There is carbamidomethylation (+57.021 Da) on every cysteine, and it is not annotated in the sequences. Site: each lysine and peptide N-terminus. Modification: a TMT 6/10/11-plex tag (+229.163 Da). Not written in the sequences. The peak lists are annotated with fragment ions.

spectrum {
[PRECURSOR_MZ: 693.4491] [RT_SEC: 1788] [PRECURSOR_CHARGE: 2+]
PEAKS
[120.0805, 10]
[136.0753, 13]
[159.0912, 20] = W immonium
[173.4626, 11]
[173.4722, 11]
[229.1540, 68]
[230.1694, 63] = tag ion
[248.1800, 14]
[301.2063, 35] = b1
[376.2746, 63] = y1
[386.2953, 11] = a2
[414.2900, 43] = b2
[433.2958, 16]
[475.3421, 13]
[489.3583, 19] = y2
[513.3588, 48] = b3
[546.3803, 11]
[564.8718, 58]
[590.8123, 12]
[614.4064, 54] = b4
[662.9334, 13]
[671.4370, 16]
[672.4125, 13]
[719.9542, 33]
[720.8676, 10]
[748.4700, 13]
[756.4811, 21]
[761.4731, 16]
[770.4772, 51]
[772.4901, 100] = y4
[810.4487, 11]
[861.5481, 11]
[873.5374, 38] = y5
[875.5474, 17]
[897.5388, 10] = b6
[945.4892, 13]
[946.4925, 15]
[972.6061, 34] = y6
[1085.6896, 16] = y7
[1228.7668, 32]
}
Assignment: AIVTPWLK - 99%
Molecular formula: C62[13C]8H114N12[15N]2O14; Monoisotopic mass: 1384.8848 Da; Mass error: -0.8 ppm; Explained intensity: 52%; Bond coverage: 6 of 7; Protein match: Eukaryotic translation initiation factor 3 subunit A (TIF32, G0SHB1); Location: 151-158; Organism: Chaetomium thermophilum; Neutral mass: 1384.884 Da; Order taken from the database: P5-W6

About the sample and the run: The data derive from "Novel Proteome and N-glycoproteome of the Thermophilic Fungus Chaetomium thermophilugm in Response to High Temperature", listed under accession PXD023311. The sample was taken from Thermochaetoides thermophila. Sample details: strain: CGMCC 3.17990; material: mycelium; medium: CCM medium; time: 3 days growth; temperature: 30, 50 and 55 °C mixed in one TMT set; fraction: 17. Digested with trypsin. Note that the data were acquired on Q Exactive Plus with HCD fragmentation.